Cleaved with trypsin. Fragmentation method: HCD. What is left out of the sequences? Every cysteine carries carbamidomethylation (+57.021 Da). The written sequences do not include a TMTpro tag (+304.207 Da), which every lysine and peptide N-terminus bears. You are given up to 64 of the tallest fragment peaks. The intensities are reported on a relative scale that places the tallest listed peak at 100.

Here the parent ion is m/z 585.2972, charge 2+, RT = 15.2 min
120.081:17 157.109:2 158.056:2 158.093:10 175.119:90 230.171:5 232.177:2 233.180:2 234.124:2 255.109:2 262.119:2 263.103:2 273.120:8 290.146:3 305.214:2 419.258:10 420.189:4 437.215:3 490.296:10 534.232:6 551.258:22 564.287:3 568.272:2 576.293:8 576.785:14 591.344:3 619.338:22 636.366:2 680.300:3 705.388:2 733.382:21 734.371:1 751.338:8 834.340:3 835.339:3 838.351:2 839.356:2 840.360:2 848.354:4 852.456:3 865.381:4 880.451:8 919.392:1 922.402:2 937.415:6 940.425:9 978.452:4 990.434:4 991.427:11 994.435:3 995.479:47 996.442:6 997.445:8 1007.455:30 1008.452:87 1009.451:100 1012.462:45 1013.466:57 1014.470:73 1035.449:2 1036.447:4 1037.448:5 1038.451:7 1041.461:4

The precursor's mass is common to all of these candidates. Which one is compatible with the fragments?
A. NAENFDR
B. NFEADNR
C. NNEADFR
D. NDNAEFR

NAENFDR, option A. Matched b and y ions: 12 for A, 4 for B, 6 for C and 4 for D.

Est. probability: 99%
Assignments: y1 = 175.119, b6 = 995.479, b3 = 619.338, y4 = 551.258, b4 = 733.382, immonium F = 120.081, p-NH3 2+ = 576.785, y1-NH3 = 158.093, b1 = 419.258, b2 = 490.296, y6 = 751.338, b5 = 880.451, p-H2O 2+ = 576.293, y2-NH3 = 273.120, y4-NH3 = 534.232, b6-NH3 = 978.452, y3-NH3 = 420.189, a5 = 852.456, y3 = 437.215, a3 = 591.344, y5 = 680.300, y2 = 290.146, a4 = 705.388, intact tag = 305.214, y1-H2O = 157.109